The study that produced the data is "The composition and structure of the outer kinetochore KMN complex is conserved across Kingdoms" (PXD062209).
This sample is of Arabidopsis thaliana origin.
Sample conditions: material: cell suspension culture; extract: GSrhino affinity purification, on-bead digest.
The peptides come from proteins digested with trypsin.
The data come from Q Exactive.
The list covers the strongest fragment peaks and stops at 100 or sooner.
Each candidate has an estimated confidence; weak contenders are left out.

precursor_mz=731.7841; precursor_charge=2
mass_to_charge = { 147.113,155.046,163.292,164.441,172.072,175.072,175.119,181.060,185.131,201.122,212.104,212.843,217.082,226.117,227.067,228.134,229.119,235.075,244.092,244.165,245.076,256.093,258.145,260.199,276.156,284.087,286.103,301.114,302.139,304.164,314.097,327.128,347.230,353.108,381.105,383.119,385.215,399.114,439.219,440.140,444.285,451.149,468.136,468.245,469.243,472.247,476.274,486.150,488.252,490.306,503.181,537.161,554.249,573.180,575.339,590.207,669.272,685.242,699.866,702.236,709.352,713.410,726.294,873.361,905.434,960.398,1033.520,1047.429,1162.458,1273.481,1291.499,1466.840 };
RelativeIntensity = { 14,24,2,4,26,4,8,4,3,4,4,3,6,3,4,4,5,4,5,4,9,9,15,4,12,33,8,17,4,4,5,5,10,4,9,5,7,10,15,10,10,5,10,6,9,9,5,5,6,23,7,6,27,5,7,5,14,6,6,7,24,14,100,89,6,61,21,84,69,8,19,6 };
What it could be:
1) GNEDSSFGDDYEK (0.99)
Mods: none
Chemical formula: C60H83N15O28
Calculated monoisotopic mass: 1461.5532 Da
Precursor error: +0.3 ppm
Intensity explained: 68%
Bond coverage: 11 of 12
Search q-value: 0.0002
Measured neutral mass: 1461.554 Da
Order taken from the database: G1-N2
Peak labels: [(147.113, "y1"), (155.046, "b2-NH3"), (172.072, "b2"), (175.072, "internal SS"), (217.082, "internal ED-CO"), (227.067, "internal ED-H2O"), (244.092, "internal NE"), (245.076, "internal ED"), (258.145, "y2-H2O"), (276.156, "y2"), (284.087, "b3-NH3"), (301.114, "b3"), (399.114, "b4-NH3"), (439.219, "y3"), (451.149, "internal GDDY"), (486.150, "b5-NH3"), (554.249, "y4"), (573.180, "b6-NH3"), (590.207, "b6"), (669.272, "y5"), (726.294, "y6"), (873.361, "y7"), (960.398, "y8"), (1047.429, "y9"), (1162.458, "y10"), (1273.481, "y11-H2O"), (1291.499, "y11")]